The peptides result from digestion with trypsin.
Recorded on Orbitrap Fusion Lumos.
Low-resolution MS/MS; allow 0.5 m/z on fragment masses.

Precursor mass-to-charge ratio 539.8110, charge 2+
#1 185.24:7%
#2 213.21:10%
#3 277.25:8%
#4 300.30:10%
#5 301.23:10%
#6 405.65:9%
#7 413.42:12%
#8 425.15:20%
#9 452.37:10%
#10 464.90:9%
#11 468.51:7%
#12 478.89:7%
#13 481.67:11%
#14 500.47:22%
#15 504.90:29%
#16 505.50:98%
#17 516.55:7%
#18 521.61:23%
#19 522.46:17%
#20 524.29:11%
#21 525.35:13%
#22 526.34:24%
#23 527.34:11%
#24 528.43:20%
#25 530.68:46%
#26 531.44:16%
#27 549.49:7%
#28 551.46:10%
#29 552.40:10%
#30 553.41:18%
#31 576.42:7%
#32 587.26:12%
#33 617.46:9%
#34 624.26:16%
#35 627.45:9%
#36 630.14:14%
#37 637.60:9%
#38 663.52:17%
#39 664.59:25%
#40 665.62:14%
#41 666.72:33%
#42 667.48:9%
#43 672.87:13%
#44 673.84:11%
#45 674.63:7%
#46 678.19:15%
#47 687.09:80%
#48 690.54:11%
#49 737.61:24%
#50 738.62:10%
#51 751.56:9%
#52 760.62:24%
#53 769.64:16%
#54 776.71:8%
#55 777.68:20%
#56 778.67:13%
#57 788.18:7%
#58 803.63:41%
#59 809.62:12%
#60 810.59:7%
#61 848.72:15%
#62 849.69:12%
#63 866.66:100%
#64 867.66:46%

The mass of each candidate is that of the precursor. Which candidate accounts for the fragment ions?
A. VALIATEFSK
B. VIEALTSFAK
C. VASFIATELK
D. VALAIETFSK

Chosen: B (VIEALTSFAK). Ion types: b and y; matched: 1 for A, 10 for B, 3 for C and 1 for D.

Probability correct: 99%
Identified fragments: 185.24 (a2) | 213.21 (b2) | 277.25 (y5(2+)) | 413.42 (b4) | 452.37 (y4) | 530.68 (p-H2O(2+)) | 553.41 (y5) | 627.45 (b6) | 666.72 (y6) | 737.61 (y7) | 738.62 (y7 13C) | 866.66 (y8) | 867.66 (y8 13C)